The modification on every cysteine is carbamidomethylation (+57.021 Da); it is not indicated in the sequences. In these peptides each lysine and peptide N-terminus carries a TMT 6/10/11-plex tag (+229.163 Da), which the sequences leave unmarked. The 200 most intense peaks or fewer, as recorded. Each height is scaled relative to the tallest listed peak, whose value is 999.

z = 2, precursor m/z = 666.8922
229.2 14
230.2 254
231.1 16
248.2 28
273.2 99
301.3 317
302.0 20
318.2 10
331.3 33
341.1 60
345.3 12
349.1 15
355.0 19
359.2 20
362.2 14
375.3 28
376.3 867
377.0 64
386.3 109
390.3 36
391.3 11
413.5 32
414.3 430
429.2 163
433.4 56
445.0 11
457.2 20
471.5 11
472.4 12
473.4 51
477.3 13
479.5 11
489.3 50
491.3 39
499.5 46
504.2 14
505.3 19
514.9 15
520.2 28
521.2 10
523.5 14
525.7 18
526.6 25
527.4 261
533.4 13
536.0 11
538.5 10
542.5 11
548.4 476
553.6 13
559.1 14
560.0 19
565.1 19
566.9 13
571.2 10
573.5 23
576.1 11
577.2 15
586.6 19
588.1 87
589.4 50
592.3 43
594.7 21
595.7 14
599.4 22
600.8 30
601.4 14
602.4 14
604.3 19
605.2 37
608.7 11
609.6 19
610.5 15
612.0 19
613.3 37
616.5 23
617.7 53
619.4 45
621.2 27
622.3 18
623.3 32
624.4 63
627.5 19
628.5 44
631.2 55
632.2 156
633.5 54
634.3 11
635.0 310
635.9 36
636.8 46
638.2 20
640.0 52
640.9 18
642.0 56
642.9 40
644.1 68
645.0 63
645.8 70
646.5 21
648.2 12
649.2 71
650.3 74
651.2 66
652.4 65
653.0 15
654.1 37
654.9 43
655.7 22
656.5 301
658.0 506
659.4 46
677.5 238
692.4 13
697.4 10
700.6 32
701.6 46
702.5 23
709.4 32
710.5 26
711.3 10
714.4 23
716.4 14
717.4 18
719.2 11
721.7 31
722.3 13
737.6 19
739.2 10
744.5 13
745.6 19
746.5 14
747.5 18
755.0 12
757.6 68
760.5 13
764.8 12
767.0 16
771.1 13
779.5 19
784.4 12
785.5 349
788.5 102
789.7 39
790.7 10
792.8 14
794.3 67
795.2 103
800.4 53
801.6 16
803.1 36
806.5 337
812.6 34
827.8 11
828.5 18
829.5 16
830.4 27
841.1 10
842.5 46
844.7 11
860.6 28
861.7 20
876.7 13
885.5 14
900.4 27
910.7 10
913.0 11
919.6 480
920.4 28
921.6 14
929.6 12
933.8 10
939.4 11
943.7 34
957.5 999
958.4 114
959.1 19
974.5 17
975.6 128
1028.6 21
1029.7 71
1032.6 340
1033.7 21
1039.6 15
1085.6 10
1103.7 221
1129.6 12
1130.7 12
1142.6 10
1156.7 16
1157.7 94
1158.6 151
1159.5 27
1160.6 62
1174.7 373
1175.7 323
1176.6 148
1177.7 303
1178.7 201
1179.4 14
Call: AIIEEGDK
ID confidence: firm, 99%
Mods: only the fixed ones | Mass error: -0.3 ppm | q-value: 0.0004 | Species: Homo sapiens | Measured neutral mass: 1331.770 Da | Order taken from the database: none
Identified fragments: b7 at 957.5 | y1 at 376.3 | precursor-H2O++ at 658.0 | y6 at 919.6 | y3 at 548.4 | b2 at 414.3 | b5 at 785.5 | y7 at 1032.6 | y5 at 806.5 | b1 at 301.3 | b4 at 656.5 | b3 at 527.4 | y4 at 677.5 | b7 M+1 at 958.4 | a2 at 386.3 | y5-H2O at 788.5 | a1 at 273.2 | a5 at 757.6 | a3 at 499.5 | y4-H2O at 659.4 | b6 at 842.5 | a4 at 628.5 | y2 at 491.3 | y6 M+1 at 920.4 | y7 M+1 at 1033.7

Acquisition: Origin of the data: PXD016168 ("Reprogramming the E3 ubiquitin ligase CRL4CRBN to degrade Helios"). Species: Homo sapiens. The sample: run type: fraction series; strain: Jurkat; material: cells; health: T-cell acute lymphoblastic leukemia cell line; time: 4 hours; tmt channels: vehicle (DMSO) x3, ALV1 1 µM, ALV2 1 µM; fraction: 12. Protease: trypsin. Tandem mass spectra were obtained on Orbitrap Fusion Lumos by means of CID fragmentation. Expect fragment mass errors of up to 0.5 m/z.